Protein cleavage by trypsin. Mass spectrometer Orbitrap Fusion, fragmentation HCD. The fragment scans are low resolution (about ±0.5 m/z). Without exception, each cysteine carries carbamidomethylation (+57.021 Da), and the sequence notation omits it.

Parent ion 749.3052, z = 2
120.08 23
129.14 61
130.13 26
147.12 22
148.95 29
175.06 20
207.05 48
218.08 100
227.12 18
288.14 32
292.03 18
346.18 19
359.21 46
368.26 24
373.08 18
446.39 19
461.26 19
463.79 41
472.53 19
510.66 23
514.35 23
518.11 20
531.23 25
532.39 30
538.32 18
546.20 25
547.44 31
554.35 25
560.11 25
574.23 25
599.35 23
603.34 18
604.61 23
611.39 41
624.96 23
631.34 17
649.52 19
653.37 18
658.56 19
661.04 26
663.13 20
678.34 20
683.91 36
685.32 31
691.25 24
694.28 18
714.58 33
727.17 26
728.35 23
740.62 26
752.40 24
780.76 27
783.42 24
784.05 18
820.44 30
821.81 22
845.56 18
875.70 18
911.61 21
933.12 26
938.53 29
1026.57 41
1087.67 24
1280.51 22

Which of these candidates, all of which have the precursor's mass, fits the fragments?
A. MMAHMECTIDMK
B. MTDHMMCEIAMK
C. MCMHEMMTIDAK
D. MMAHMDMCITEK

C, namely MCMHEMMTIDAK.

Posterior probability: 0.98
Peak labels:
m/z 129.14: y(1)-H2O
m/z 147.12: y(1)
m/z 218.08: y(2)
m/z 292.03: b(2)
m/z 446.39: y(4)
m/z 538.32: y(9)++
m/z 547.44: y(5)
m/z 560.11: b(4)
m/z 678.34: y(6)
m/z 683.91: y(11)++
m/z 740.62: precursor-H2O++
m/z 820.44: b(6)
m/z 938.53: y(8)
m/z 1280.51: b(10)